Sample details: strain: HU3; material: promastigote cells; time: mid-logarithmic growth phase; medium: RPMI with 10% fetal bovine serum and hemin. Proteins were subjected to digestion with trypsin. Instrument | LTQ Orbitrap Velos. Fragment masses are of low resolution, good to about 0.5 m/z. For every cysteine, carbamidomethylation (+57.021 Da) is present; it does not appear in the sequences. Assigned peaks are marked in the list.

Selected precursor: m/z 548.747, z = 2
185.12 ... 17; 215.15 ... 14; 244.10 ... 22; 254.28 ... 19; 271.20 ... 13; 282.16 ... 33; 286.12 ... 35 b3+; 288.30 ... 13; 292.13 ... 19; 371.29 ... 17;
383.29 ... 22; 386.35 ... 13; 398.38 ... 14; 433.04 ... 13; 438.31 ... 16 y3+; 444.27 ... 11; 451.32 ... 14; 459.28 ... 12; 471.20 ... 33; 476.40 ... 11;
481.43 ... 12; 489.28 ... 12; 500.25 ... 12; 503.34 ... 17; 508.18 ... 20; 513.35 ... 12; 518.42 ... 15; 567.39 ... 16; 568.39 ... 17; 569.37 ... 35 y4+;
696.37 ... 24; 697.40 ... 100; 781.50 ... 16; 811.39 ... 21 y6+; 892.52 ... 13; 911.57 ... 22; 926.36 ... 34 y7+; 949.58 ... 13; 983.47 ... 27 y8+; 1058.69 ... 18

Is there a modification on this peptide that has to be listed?
No modification to report.

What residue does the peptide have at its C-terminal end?
Lysine (K)

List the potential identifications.
IGDLEMCMK
Assignment confidence: 0.98

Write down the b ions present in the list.
b3.